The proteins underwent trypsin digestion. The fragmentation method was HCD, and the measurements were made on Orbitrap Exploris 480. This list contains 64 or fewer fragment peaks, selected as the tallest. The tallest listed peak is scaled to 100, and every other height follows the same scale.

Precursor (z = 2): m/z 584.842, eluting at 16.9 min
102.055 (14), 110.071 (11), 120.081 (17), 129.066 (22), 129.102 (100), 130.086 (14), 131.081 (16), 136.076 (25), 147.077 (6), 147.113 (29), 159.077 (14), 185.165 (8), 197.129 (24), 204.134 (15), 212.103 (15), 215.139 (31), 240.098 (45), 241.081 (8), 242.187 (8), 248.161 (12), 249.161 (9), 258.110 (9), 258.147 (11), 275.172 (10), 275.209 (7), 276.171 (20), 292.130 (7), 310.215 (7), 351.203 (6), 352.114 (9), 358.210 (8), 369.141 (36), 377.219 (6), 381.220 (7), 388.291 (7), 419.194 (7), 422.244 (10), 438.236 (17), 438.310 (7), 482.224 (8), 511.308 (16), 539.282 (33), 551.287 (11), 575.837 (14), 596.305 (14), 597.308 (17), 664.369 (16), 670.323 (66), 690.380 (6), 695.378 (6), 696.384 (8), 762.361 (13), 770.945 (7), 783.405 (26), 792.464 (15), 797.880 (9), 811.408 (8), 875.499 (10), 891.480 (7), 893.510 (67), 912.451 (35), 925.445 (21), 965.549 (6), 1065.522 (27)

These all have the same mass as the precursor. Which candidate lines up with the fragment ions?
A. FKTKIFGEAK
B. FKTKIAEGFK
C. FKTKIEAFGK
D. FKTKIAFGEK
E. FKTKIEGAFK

Answer C: FKTKIEAFGK. Matched b and y fragment ions: 8 for A, 10 for B, 12 for C, 8 for D and 10 for E.

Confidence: 99%
Identified fragments: {"y1+": 147.113, "y2+": 204.134, "y3+": 351.203, "y4+": 422.244, "y5+": 551.287, "y6+": 664.369, "y7+": 792.464, "y8+": 893.510, "y9++": 511.308, "b2+": 276.171, "b3+": 377.219, "b8+": 965.549, "y1-H2O+": 129.102, "y1-NH3+": 130.086, "y8-H2O+": 875.499, "precursor-H2O++": 575.837, "imm. E": 102.055, "imm. F": 120.081}
Probable second peptide in the scan: EQEIMTYQK (2+, m/z 585.28): b2+ 258.110, y2+ 275.172, y3+ 438.236, y4+ 539.282, y5+ 670.323, y6+ 783.405, y7+ 912.451